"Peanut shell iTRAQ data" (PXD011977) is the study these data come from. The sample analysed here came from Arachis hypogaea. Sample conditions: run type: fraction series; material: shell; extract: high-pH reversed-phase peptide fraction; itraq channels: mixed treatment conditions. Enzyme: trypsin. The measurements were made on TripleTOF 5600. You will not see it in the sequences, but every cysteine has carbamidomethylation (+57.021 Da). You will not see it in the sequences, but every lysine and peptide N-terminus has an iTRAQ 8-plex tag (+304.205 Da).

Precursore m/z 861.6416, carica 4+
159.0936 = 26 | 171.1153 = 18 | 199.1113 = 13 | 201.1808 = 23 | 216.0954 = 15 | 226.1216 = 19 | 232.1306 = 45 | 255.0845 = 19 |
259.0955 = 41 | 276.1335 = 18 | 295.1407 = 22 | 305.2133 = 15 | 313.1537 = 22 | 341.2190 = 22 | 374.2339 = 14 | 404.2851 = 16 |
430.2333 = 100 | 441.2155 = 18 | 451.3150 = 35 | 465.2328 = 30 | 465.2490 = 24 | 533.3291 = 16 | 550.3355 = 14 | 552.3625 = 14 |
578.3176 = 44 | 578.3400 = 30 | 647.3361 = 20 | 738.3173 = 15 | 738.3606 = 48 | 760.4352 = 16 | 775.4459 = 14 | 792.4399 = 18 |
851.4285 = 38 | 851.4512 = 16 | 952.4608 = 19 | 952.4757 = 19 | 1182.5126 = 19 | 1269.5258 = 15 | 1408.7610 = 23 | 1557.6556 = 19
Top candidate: CICITDDSQCLDDPQSQWFQLVPTNV 90%
Formula: C140[13C]7H227N38[15N]O50S3; Calculated mass: 3442.5786 Da; Neutral mass: 3442.537 Da
Peak annotations: 159.0936: immonium W | 232.1306: y2 | 295.1407: int. PQS-H2O | 305.2133: cleaved tag | 313.1537: int. PQS | 341.2190: int. QLV | 430.2333: y4 | 465.2490: b1 | 550.3355: a2 | 578.3176: b2 | 738.3606: b3 | 851.4512: b4 | 952.4757: b5 | 1557.6556: b10